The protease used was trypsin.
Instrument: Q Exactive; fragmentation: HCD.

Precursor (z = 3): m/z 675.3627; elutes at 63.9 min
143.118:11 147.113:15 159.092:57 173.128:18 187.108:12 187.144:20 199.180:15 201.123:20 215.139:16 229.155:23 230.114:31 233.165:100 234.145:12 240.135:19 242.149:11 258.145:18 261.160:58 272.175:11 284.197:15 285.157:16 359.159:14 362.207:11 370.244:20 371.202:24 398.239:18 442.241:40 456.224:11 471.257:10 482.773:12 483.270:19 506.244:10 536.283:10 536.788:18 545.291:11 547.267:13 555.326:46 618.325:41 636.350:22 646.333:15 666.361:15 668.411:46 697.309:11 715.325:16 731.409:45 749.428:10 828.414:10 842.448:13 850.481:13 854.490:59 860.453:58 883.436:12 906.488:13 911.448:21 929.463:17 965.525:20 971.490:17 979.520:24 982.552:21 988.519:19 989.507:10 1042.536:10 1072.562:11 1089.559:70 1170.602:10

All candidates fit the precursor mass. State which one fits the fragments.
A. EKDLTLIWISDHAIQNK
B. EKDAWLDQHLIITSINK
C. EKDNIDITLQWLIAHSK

C

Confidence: almost certain
Matched peaks:
147.11: y_1
159.09: imm W
234.15: y_2
240.14: b_2-H2O
258.15: b_2
371.20: y_3
442.24: y_4
456.22: b_8-H2O^2+
471.26: internal KDNI
482.77: y_8-H2O^2+
483.27: y_8-NH3^2+
555.33: y_5
668.41: y_6
697.31: b_6-H2O
715.33: b_6
828.41: b_7
854.49: y_7
911.45: b_8-H2O
929.46: b_8
965.53: y_8-NH3
982.55: y_8
1042.54: b_9
1170.60: b_10